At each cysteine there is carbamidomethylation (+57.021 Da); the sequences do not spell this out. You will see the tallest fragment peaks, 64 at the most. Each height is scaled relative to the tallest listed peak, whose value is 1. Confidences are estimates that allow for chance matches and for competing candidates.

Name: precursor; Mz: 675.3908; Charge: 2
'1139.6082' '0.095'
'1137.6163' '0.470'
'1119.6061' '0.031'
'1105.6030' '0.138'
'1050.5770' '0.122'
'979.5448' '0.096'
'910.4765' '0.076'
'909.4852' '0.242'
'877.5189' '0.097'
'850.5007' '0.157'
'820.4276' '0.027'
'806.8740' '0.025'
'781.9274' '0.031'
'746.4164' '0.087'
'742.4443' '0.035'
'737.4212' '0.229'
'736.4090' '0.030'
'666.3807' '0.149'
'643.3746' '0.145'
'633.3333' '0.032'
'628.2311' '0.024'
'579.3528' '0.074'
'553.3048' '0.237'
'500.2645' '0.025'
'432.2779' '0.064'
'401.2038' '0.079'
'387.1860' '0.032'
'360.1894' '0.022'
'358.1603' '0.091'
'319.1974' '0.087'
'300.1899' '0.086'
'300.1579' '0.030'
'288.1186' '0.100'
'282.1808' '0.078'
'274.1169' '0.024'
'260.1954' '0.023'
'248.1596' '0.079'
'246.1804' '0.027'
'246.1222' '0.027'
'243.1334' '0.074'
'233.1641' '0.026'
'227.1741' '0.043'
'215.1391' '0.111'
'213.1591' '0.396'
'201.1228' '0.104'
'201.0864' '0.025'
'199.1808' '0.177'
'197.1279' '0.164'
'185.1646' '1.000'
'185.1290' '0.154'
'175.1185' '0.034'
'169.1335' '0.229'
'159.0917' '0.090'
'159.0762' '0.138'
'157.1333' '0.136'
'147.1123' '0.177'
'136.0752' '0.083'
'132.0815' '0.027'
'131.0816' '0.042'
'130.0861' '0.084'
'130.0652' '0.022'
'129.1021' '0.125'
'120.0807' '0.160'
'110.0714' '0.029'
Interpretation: VISAELASFLATK (very high, 99%)
Molecular formula: C62H104N14O19
Bond coverage: 11 of 12
Neutral mass: 1348.767 Da
Residues whose order the peaks leave open: V1-I2
Peak identities: 147.1123: y1; 248.1596: y2; 319.1974: y3; 432.2779: y4; 579.3528: y5; 666.3807: y6; 737.4212: y7; 850.5007: y8; 979.5448: y9; 1050.5770: y10; 1137.6163: y11; 213.1591: b2; 300.1899: b3; 500.2645: b5; 129.1021: y1-H2O; 130.0861: y1-NH3; 1119.6061: y11-H2O; 282.1808: b3-H2O; 185.1646: a2; 131.0816: internal SA-CO; 157.1333: internal LA-CO; 159.0762: internal SA; 185.1290: internal LA; 201.0864: internal AE; 201.1228: internal IS; 215.1391: internal EL-CO; 243.1334: internal EL; 288.1186: internal SAE; 401.2038: internal ISAE; 120.0807: immonium F

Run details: Organism: Homo sapiens. Experimental condition: material: peripheral blood mononuclear cell nuclear extract; treatment: none (nuclear proteome); extract: nuclear extract, FASP digest; method: label-free, SAX fractionation; fraction: SAX pH 6. Peptide fragmentation: HCD.